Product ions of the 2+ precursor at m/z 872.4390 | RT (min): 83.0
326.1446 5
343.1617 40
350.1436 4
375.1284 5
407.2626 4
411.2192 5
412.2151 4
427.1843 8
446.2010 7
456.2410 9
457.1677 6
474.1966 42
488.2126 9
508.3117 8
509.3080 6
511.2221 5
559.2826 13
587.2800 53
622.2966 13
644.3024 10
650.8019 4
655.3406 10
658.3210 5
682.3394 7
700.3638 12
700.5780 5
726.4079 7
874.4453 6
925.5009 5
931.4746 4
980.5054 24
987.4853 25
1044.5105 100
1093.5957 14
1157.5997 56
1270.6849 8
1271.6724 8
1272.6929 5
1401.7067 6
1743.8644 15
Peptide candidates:
  VNEMIIGGGM[Oxidation]AFTFLK - 90%
  VNEMIIGGGMAYTFLK - 10%
Explained intensity: 78% | Bond coverage: 8 of 15 | Protein's organism: Bos taurus | Neutral mass: 1742.863 Da
Peak identities (first sequence):
343.1617  b3
375.1284  internal NEM
407.2626  y3
446.2010  a4
457.1677  b4-NH3
474.1966  b4
488.2126  internal NEMI
508.3117  y4
559.2826  a5
587.2800  b5
700.3638  b6
726.4079  y6
980.5054  y10-CH4SO
987.4853  y9
1044.5105  y10
1093.5957  y11-CH4SO
1157.5997  y11
1270.6849  y12
1401.7067  y13
1743.8644  precursor

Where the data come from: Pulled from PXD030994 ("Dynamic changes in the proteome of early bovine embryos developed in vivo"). This sample is of Bos taurus origin. Digest: trypsin. Instrument for these spectra: timsTOF Pro.